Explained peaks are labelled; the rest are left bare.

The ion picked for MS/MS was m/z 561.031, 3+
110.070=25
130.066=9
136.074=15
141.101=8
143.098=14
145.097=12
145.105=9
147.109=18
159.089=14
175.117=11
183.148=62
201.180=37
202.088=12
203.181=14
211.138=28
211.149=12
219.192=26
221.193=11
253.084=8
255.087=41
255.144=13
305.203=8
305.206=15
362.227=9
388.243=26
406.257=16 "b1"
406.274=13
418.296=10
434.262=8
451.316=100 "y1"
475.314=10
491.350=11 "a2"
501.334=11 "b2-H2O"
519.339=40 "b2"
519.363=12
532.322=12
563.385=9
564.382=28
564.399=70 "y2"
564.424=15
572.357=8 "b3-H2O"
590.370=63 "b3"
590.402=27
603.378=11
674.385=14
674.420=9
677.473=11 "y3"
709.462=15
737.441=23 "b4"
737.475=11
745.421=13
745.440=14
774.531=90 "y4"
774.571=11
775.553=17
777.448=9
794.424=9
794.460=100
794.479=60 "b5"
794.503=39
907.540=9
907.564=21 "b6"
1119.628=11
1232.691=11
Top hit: (+304.21)-TLAFGIPIIK(+304.21) (confident)
Measured neutral mass: 1680.071 Da
Order taken from the database: none

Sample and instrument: The sample material stems from Arachis hypogaea. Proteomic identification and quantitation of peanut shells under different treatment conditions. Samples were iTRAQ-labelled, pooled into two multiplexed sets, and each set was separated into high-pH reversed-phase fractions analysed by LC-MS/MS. Sample conditions: run type: fraction series; material: shell; extract: high-pH reversed-phase peptide fraction; itraq channels: mixed treatment conditions. Proteins were digested with trypsin. Acquired on TripleTOF 5600.